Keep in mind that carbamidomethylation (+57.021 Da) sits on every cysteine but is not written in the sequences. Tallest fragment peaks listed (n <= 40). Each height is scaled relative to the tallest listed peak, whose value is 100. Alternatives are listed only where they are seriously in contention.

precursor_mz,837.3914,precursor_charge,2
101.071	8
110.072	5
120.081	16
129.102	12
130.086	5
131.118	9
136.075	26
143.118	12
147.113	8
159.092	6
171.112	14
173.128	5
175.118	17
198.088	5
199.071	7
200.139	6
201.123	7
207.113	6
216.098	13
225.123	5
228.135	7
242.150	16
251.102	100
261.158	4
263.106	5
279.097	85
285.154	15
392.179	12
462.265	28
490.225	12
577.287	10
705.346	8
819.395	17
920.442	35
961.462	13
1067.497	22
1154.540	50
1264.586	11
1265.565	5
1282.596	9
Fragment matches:
m/z 175.118: y1
m/z 462.265: y4
m/z 577.287: y5
m/z 705.346: y6
m/z 819.395: y7
m/z 920.442: y8
m/z 1067.497: y9
m/z 1154.540: y10
m/z 1282.596: y11
m/z 279.097: b2
m/z 392.179: b3
m/z 1264.586: y11-H2O
m/z 1265.565: y11-NH3
m/z 251.102: a2
m/z 173.128: internal-SL-CO
m/z 198.088: internal-QS-H2O
m/z 201.123: internal-SL
m/z 216.098: internal-QS
m/z 242.150: internal-LQ
m/z 101.071: immonium Q
m/z 120.081: immonium F
m/z 136.075: immonium Y
Likeliest peptide: DYLQSFTNQDSSLR
Conf.: 99%
Alternatives: none in contention
Modifications: none | Molecular formula: C71H108N20O27 | Monoisotopic mass: 1672.7693 Da | Matched intensity: 77% | Neutral mass: 1672.768 Da | Order taken from the database: D1-Y2, S11-L13

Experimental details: Proteolytic enzyme: trypsin. The peptides were measured on Q Exactive. Note that fragments of known charge are reported as if singly charged.